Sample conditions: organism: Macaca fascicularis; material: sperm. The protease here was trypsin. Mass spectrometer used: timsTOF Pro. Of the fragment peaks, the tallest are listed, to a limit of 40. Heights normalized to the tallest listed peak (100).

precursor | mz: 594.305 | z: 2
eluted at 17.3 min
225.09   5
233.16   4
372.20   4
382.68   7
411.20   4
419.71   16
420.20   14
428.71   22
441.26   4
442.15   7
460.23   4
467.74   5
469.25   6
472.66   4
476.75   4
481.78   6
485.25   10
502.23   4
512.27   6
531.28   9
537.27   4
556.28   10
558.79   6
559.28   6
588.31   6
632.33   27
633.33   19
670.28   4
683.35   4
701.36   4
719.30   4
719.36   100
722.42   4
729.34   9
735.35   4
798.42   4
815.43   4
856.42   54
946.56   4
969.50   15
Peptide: AFLHSTVQER
Estimated confidence: 99%
Other candidates: n/a
PTMs: none | Theoretical neutral mass: 1186.6095 Da | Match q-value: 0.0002 | Measured neutral mass: 1186.595 Da | Peptide ends: one end was not made by the enzyme
Labelled peaks:
y7-H2O++: 419.71
y7-NH3++: 420.20
y7++: 428.71
a4+: 441.26
b4+: 469.25
y8++: 485.25
y4+: 531.28
b5+: 556.28
y9++: 558.79
y5+: 632.33
y6-H2O+: 701.36
y6+: 719.36
y7+: 856.42
y8+: 969.50